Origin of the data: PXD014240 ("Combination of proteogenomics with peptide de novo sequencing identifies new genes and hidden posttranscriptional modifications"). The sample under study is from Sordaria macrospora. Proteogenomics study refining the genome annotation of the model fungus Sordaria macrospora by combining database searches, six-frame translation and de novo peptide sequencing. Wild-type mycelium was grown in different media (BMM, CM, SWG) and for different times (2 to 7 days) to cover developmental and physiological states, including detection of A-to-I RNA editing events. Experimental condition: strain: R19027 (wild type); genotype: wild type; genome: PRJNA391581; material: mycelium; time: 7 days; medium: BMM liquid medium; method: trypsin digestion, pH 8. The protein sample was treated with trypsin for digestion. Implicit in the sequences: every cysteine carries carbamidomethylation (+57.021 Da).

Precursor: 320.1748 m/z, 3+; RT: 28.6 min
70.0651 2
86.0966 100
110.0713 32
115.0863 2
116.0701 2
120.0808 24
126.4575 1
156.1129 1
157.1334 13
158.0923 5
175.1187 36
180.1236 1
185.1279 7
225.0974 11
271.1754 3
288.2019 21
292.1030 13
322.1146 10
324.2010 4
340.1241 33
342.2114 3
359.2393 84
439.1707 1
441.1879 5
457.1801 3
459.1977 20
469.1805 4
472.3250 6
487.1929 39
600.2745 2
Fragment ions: 175.1187 (y1 +R), 288.2019 (y2 +I), 359.2393 (y3 +A), 180.1236 (y3++), 472.3250 (y4 +L), 225.0974 (b2 +HS), 340.1241 (b3 +D), 487.1929 (b4 +F), 600.2745 (b5 +L), 158.0923 (y1-NH3), 271.1754 (y2-NH3), 342.2114 (y3-NH3), 322.1146 (b3-H2O), 469.1805 (b4-H2O), 459.1977 (a4), 157.1334 (internal LA-CO), 185.1279 (internal LA), 86.0966 (imm L/I), 110.0713 (imm H), 120.0808 (imm F)
Leading candidate: HSDFLAIR (0.99)
Mass error: -0.7 ppm | Precursor neutral mass: 957.503 Da | Stretches of unproven order: H1-S2